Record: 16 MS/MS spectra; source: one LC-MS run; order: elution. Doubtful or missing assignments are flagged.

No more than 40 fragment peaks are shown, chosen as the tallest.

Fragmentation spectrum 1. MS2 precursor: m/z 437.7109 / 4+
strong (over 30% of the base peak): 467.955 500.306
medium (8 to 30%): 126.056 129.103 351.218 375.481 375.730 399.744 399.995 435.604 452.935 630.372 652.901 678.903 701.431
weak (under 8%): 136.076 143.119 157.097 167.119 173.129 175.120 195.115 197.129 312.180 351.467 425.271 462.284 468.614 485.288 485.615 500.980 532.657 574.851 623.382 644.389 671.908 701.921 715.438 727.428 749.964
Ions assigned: none made
Proposed sequence: no reliable match
Neutral mass: 1746.814 Da

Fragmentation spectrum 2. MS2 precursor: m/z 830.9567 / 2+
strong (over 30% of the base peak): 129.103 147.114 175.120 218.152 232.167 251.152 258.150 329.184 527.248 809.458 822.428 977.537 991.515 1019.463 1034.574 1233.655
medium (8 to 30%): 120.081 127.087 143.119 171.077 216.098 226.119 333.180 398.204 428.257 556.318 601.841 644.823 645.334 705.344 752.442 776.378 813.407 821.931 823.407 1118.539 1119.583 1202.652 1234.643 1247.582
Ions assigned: 120.081 Imm-F, 129.103 y(1)-H2O+, 147.114 y(1)+, 218.152 y(2)+, 258.150 b(3)+, 329.184 b(4)+, 333.180 y(3)+, 428.257 b(5)+, 991.515 y(9)+, 1233.655 y(11)+
Proposed sequence: TGVAVNKPAE(me)FTVDAK
ID confidence: 75%
Close rivals: something unlisted - 25%
Neutral mass: 1659.899 Da

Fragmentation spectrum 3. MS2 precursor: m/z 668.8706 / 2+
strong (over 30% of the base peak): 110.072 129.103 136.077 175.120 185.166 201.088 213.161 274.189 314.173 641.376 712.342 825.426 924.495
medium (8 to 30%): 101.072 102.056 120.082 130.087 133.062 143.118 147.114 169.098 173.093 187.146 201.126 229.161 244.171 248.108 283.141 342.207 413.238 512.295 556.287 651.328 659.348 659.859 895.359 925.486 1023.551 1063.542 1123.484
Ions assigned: 102.056 a(1)+, 110.072 Imm-H, 173.093 a(2)+, 175.120 y(1)+, 185.166 int(LV-CO), 201.088 b(2)+, 213.161 int(LV), 274.189 y(2)+, 314.173 b(3)+, 413.238 b(4)+, 659.859 p-H2O++, 712.342 y(5)+, 825.426 y(6)+, 924.495 y(7)+, 1063.542 b(9)+
Proposed sequence: EALVVLH(cam)EDVR
ID confidence: 60%
Close rivals: EALVVLHE(cam)DVR - 5%; EALVVLHED(cam)VR - 5%; something unlisted - 30%
Neutral mass: 1335.727 Da

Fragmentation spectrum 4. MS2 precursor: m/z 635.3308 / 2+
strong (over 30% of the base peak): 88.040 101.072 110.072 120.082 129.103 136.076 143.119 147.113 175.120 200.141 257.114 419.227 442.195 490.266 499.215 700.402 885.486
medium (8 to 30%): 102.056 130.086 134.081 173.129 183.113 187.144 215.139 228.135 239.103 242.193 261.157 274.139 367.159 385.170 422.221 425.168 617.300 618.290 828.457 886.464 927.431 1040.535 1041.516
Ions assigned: 88.040 Imm-D, 101.072 Imm-Q, 129.103 y(1)-H2O+, 130.086 y(1)-NH3+, 147.113 y(1)+, 239.103 b(2)-H2O+, 257.114 b(2)+, 261.157 y(2)+, 367.159 b(3)-H2O+, 385.170 b(3)+, 419.227 y(4)+, 425.168 b(4)-NH3+, 442.195 b(4)+, 490.266 y(5)+, 499.215 b(5)+, 700.402 y(7)+, 828.457 y(9)+, 885.486 y(10)+
Proposed sequence: (fo)-LDQGGAPLAGTNK
ID confidence: 90%
Calculated mass: 1268.6361 Da | Protein: Fructose-bisphosphate aldolase B (ALDOB, P05062) | Protein positions: 109-121 | Neutral mass: 1268.647 Da | Order not shown by the fragments: L1-D2, P7-L8, G10-T11

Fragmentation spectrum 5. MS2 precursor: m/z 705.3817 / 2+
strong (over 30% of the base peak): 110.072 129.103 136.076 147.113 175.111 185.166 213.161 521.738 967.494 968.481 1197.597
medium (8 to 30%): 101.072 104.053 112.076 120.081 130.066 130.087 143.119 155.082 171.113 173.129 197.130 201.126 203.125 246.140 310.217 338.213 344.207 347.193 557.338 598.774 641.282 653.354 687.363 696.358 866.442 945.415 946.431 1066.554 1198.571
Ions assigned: 104.053 Imm-M, 110.072 Imm-H, 129.103 y(1)-H2O+, 130.087 y(1)-NH3+, 147.113 y(1)+, 185.166 a(2)+, 201.126 y(2)-NH3+, 213.161 b(2)+, 344.207 b(3)+, 347.193 y(3)+, 557.338 y(5)+, 866.442 y(8)+, 967.494 y(9)+, 1066.554 y(10)+, 1197.597 y(11)+
Proposed sequence: VIMVTGDHPIT(fo)AK
ID confidence: 85%
Close rivals: something unlisted - 15%
Calculated mass: 1408.7384 Da | Neutral mass: 1408.749 Da | Order not shown by the fragments: V1-I2, G6-H8, P9-I10, T11-A12

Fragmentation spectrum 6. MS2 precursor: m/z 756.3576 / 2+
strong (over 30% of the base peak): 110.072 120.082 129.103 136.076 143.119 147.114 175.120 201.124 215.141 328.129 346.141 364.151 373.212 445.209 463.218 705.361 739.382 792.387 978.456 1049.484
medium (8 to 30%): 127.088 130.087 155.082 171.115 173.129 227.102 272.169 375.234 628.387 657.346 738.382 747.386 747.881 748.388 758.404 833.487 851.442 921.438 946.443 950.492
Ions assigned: 120.082 Imm-F, 143.119 int(VA-CO), 171.115 int(VA), 173.129 int(TV-CO), 175.120 y(1)+, 201.124 int(TV), 346.141 b(3)-H2O+, 364.151 b(3)+, 375.234 y(3)+, 445.209 b(4)-H2O+, 463.218 b(4)+, 705.361 y(7)+, 792.387 y(8)+, 921.438 y(9)+, 978.456 y(10)+, 1049.484 y(11)+
Proposed sequence: (fo)-FSTVAGESGSADTVR
ID confidence: 85%
Close rivals: something unlisted - 15%
Calculated mass: 1510.6900 Da | Neutral mass: 1510.701 Da | Order not shown by the fragments: F1-T3, G9-D12, T13-V14

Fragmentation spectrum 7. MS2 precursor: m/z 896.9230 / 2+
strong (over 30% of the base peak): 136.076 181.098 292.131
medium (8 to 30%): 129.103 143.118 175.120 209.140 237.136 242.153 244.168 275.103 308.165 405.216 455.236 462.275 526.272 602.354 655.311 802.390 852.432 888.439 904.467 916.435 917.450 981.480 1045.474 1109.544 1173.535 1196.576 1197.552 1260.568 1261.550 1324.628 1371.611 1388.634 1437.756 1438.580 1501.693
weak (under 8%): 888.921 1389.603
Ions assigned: none made
Proposed sequence: unassigned
Neutral mass: 1791.831 Da

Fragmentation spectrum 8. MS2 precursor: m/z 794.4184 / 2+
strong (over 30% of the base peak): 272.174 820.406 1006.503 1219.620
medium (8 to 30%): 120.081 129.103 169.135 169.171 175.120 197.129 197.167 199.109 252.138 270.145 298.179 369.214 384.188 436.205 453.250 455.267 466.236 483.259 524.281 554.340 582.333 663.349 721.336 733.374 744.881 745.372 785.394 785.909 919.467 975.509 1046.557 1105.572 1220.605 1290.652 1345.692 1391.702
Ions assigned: 169.135 a(2)+, 175.120 y(1)+, 197.129 b(2)+, 199.109 int(PT), 252.138 int(PTA-H2O), 270.145 int(PTA), 298.179 b(3)+, 369.214 b(4)+, 384.188 int(PTAN), 436.205 y(3)+, 455.267 a(5)+, 466.236 b(5)-NH3+, 483.259 b(5)+, 582.333 b(6)+, 721.336 y(5)+, 744.881 y(13)++, 785.909 p-NH3++, 820.406 y(6)+, 919.467 y(7)+, 1006.503 y(8)+, 1105.572 y(9)+, 1219.620 y(10)+, 1290.652 y(11)+, 1391.702 y(12)+
Proposed sequence: VPTANVSVVD(cam)LTC(cam)R
ID confidence: 75%
Close rivals: something unlisted - 25%
Neutral mass: 1586.822 Da

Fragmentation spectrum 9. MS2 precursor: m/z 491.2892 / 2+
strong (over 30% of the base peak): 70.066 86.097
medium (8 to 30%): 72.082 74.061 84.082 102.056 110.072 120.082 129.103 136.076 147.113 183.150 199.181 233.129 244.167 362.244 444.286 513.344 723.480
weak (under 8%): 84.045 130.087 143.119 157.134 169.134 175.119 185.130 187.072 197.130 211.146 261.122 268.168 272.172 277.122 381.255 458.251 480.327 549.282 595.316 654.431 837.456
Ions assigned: 70.066 Imm-P, 72.082 Imm-V, 74.061 Imm-T, 84.045 Imm-E-H2O, 84.082 Imm-K-NH3, 86.097 Imm-L/I, 102.056 Imm-E, 129.103 y(1)-H2O+, 130.087 y(1)-NH3+, 147.113 y(1)+, 169.134 int(VP-CO), 183.150 int(PI-CO), 197.130 int(VP), 211.146 int(PI), 244.167 y(2)+, 268.168 int(PIG), 362.244 y(7)++, 381.255 int(PIGL), 513.344 y(5)+, 723.480 y(7)+
Proposed sequence: (fo)-ETPIGLVPK
ID confidence: 80%
Close rivals: something unlisted - 20%
Neutral mass: 980.564 Da

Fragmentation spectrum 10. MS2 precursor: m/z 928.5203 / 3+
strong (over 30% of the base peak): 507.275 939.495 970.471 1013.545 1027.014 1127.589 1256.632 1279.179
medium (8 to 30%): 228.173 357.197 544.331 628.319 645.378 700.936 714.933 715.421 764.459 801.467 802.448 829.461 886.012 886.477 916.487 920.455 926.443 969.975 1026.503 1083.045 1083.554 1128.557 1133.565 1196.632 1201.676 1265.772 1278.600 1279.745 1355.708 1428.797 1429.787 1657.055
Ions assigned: 228.173 b(2)+, 507.275 y(9)++, 544.331 y(5)+, 645.378 y(6)+, 714.933 b(13)++, 764.459 b(14)++, 801.467 y(7)+, 886.012 b(16)++, 916.487 y(8)+, 1013.545 y(9)+, 1127.589 y(10)+, 1256.632 y(11)+, 1265.772 b(12)+, 1355.708 y(12)+
Proposed sequence: VKPIRPIGIFSGYVENPDK(fo)TAANIR
ID confidence: 40%
Close rivals: something unlisted - 60%
Neutral mass: 2782.539 Da

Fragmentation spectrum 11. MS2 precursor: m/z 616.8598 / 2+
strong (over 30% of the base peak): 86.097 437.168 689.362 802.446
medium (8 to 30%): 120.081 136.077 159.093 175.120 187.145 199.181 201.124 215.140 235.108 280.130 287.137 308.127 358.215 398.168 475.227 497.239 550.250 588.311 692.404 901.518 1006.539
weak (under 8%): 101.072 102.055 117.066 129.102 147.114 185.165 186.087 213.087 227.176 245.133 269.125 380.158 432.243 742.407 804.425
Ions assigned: 86.097 Imm-L/I, 101.072 Imm-Q, 102.055 Imm-E, 120.081 Imm-F, 129.102 y(1)-H2O+, 147.114 y(1)+, 159.093 Imm-W, 199.181 a(2)+, 227.176 b(2)+, 432.243 y(3)+, 692.404 y(5)+, 802.446 y(6)-H2O+, 1006.539 y(7)+
Proposed sequence: IIWQFIK(fo)EK
ID confidence: 90%
Calculated mass: 1231.6965 Da | Protein: Isocitrate dehydrogenase [NADP], mitochondrial (IDH2, P48735) | Protein positions: 61-69 | Neutral mass: 1231.705 Da | Order not shown by the fragments: W3-Q4, F5-I6, K7-E8

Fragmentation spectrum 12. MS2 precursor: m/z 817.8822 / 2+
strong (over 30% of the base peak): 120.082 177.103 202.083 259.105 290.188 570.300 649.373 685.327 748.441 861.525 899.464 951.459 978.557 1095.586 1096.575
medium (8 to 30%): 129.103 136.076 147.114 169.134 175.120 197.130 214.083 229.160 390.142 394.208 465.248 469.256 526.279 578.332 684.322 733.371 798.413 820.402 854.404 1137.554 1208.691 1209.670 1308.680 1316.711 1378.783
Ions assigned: 120.082 Imm-F, 175.120 y(1)+, 214.083 b(2)+, 684.322 b(6)+, 733.371 y(6)+, 820.402 y(7)+, 951.459 y(8)+
Proposed sequence: (fo)-GQLGNWMSPADFQR
ID confidence: 40%
Close rivals: something unlisted - 60%
Neutral mass: 1633.750 Da

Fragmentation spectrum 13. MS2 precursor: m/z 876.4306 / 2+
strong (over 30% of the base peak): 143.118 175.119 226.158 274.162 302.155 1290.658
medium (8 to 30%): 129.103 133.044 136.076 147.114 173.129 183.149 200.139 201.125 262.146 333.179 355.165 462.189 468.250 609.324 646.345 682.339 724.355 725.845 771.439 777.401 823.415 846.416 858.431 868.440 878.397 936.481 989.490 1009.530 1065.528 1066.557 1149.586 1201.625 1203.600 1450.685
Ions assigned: 129.103 y(1)-H2O+, 133.044 Imm-C(cam), 136.076 Imm-Y, 143.118 a(1)+, 147.114 y(1)+, 274.162 a(2)+, 302.155 b(2)+, 333.179 y(3)+, 462.189 b(3)+, 609.324 y(5)+, 682.339 int(PQEIVD), 724.355 y(6)+, 725.845 y(12)++, 823.415 y(7)+, 1065.528 y(9)+, 1290.658 y(11)+, 1450.685 y(12)+
Proposed sequence: (cam)-LMC(cam)PQEIVDYIADK
ID confidence: 45%
Close rivals: LM(cam)C(cam)PQEIVDYIADK - 25%; something unlisted - 30%
Neutral mass: 1750.847 Da

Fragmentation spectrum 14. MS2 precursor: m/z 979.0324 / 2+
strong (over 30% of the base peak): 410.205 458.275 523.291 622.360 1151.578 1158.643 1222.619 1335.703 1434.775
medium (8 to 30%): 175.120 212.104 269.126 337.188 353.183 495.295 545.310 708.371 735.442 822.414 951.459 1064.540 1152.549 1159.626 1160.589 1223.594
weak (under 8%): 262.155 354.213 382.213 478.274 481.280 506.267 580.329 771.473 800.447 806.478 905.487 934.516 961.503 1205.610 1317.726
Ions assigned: 175.120 y(1)+, 212.104 int(PN), 262.155 y(2)+, 269.126 int(PNG), 353.183 b(3)+, 382.213 a(4)+, 410.205 b(4)+, 458.275 y(4)+, 481.280 int(PNGLV), 495.295 a(5)+, 506.267 b(5)-NH3+, 523.291 b(5)+, 545.310 y(5)+, 622.360 b(6)+, 708.371 y(6)+, 735.442 b(7)+, 806.478 b(8)+, 822.414 y(7)+, 951.459 y(8)+, 1064.540 y(9)+, 1151.578 y(10)+, 1222.619 y(11)+, 1335.703 y(12)+, 1434.775 y(13)+
Proposed sequence: (fo)-LPNGLVIASLENYSPVSR
ID confidence: 90%
Calculated mass: 1956.0316 Da | Protein: Cytochrome b-c1 complex subunit 2, mitochondrial (UQCRC2, P22695) | Protein positions: 43-60 | Neutral mass: 1956.050 Da | Order not shown by the fragments: L1-N3, P15-V16

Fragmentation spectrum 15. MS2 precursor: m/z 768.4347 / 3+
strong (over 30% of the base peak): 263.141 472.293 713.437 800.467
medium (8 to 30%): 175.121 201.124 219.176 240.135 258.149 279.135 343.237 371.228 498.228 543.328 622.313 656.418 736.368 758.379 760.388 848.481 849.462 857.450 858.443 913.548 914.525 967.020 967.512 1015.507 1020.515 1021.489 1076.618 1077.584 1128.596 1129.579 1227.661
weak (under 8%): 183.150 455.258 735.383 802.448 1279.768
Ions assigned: 175.121 y(1)+, 201.124 b(2)+, 240.135 b(3)-H2O+, 258.149 b(3)+, 263.141 int(VY), 343.237 a(4)+, 371.228 b(4)+, 455.258 y(4)-NH3+, 472.293 y(4)+, 543.328 y(5)+, 656.418 y(6)+, 713.437 y(7)+, 800.467 y(8)+, 913.548 y(9)+, 967.020 y(18)++, 1015.507 b(10)+, 1076.618 y(10)+, 1128.596 b(11)+, 1227.661 b(12)+
Proposed sequence: ISGLPPSTDFIVYLSGLAPSIR
ID confidence: 99%
Calculated mass: 2302.2573 Da | Protein: Tenascin (TNC, P24821) | Protein positions: 1495-1516 | Neutral mass: 2302.282 Da | Order not shown by the fragments: I1-S2, P5-F10, P19-I21

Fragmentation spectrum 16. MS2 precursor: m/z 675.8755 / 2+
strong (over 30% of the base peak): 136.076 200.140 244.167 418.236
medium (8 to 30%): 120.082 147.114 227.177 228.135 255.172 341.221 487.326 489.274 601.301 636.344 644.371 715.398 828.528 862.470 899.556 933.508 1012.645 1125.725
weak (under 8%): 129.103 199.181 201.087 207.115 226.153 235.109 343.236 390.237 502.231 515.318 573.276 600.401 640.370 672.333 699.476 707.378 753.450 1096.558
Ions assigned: 120.082 Imm-F, 129.103 y(1)-H2O+, 136.076 Imm-Y, 147.114 y(1)+, 201.087 int(AE), 207.115 int(YA-CO), 227.177 a(2)+, 235.109 int(YA), 244.167 y(2)+, 255.172 b(2)+, 343.236 y(3)+, 390.237 a(3)+, 418.236 b(3)+, 489.274 b(4)+, 515.318 y(5)+, 636.344 b(5)+, 644.371 y(6)+, 707.378 b(6)+, 715.398 y(7)+, 862.470 y(8)+, 933.508 y(9)+
Proposed sequence: (fo)-LLYAFAEATVPK
ID confidence: 90%
Calculated mass: 1349.7231 Da | Protein: Propionyl-CoA carboxylase beta chain, mitochondrial (PCCB, P05166) | Protein positions: 415-426 | Neutral mass: 1349.736 Da | Order not shown by the fragments: L1-L2, A8-T9

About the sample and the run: The analysed material came from Homo sapiens. Recorded for this sample: material: kidney biopsy, formalin-fixed paraffin-embedded; clinical group: focal segmental glomerulosclerosis (children). Digestion enzyme: trypsin. Instrument: Q Exactive HF, HCD.